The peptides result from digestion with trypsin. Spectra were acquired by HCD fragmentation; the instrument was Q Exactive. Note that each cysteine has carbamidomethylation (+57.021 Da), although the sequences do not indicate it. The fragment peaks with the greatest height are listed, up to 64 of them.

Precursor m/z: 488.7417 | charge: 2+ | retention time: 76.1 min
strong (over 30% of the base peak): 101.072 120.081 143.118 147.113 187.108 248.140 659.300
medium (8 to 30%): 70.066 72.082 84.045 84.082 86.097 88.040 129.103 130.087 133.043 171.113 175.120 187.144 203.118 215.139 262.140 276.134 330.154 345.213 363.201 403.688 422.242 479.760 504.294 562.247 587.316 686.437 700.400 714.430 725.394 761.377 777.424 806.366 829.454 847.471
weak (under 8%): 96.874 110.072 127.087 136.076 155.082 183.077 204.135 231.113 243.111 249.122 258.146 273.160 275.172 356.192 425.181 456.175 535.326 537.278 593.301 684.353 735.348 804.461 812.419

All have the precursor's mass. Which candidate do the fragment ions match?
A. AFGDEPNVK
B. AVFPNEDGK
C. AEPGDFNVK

Answer B: AVFPNEDGK. Looking at matched b and y ions, we get 2 for A, 8 for B and 1 for C.

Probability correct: 99%
Matched peaks: [(70.066, "imm(P)"), (72.082, "imm(V)"), (84.045, "imm(E-H2O)"), (84.082, "imm(K-NH3)"), (88.040, "imm(D)"), (120.081, "imm(F)"), (129.103, "y1-H2O"), (130.087, "y1-NH3"), (143.118, "a2"), (147.113, "y1"), (171.113, "b2"), (187.108, "y2-NH3"), (204.135, "y2"), (330.154, "y6(2+)"), (403.688, "y7(2+)"), (456.175, "internal PNED"), (562.247, "y5"), (659.300, "y6"), (806.366, "y7")]